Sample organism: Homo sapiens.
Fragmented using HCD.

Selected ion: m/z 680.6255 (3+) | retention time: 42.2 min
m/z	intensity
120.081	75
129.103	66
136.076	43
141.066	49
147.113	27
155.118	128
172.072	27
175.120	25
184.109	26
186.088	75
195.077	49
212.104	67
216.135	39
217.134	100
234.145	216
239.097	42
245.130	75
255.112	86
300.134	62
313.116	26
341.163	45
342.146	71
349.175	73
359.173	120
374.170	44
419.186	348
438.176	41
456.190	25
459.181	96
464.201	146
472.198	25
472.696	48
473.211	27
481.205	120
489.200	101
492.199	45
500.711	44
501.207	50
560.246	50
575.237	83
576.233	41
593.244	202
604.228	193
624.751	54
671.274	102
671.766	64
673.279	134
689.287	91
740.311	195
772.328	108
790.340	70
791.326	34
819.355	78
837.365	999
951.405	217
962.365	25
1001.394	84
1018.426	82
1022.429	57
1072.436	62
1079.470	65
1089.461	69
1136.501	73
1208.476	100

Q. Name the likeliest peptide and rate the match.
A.
1. NPFGGSETNGGANPFEDDSK [secure, 99%]

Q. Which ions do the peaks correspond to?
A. 837.365 = y7, 419.186 = y7^2, 951.405 = y8, 234.145 = y2, 593.244 = y5, 740.311 = y6, 604.228 = internal PFEDD, 464.201 = y4, 359.173 = b3, 772.328 = b8-18, 671.274 = b7-18, 489.200 = internal PFED, 217.134 = internal PF-28, 689.287 = b7, 1001.394 = b11-17, 575.237 = y5-18, 1018.426 = b11, 819.355 = y7-18, 120.081 = Imm-F, 186.088 = internal AN, 245.130 = internal PF, 349.175 = y3, 342.146 = b3-17, 790.340 = b8, 1089.461 = b12, 212.104 = b2, 129.103 = y1-18, 1079.470 = y10, 1072.436 = b12-17, 560.246 = b6, 195.077 = b2-17, 341.163 = b3-18, 374.170 = internal PFE, 216.135 = y2-18, 172.072 = internal NG, 147.113 = y1, 473.211 = b5, 184.109 = a2, 456.190 = b5-17

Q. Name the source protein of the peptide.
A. Protein kinase C and casein kinase substrate in neurons protein 1 (PACSIN1, Q9BY11), residues 367 to 386.

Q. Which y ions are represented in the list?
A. y1, y2, y3, y4, y5, y6, y7, y8 and y10.